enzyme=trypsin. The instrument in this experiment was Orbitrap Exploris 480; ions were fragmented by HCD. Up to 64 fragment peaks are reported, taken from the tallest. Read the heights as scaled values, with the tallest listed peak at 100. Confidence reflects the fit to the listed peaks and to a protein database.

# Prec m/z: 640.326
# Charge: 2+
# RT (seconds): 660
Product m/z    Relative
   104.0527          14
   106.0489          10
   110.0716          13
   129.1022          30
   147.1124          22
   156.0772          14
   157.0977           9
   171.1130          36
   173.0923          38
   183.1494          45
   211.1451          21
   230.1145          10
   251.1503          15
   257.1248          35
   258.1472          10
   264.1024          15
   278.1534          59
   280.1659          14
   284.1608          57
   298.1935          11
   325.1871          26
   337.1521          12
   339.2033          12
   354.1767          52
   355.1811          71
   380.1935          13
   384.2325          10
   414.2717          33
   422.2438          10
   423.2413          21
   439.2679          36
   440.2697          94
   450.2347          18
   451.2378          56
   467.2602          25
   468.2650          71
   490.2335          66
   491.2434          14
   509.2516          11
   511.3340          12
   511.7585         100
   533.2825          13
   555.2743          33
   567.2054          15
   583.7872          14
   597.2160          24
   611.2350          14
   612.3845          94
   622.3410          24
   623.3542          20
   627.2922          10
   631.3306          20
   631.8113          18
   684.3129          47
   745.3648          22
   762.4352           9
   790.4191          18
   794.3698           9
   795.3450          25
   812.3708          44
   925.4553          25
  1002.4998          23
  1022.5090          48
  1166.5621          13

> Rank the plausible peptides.
  LGSPLQGHPDMK 99%

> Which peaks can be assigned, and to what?
imm M 104.0527, imm H 110.0716, y1-H2O 129.1022, y1 147.1124, b2 171.1130, b3 258.1472, y2 278.1534, internal PLQ 339.2033, y4 490.2335, y9++ 511.7585, internal PLQGH 533.2825, y10++ 555.2743, y11++ 583.7872, y5 627.2922, precursor-NH3++ 631.8113, y6 684.3129, b8 790.4191, y7-NH3 795.3450, y7 812.3708, y8 925.4553, b10 1002.4998, y9 1022.5090, y11 1166.5621

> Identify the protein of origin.
Transketolase (SAMN02745218_00072, A0A1M4SBM5, Desulfofundulus australicus), residues 97 to 108; the same sequence is also encoded elsewhere (other genes: 2).

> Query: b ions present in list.
b2, b3, b8 and b10.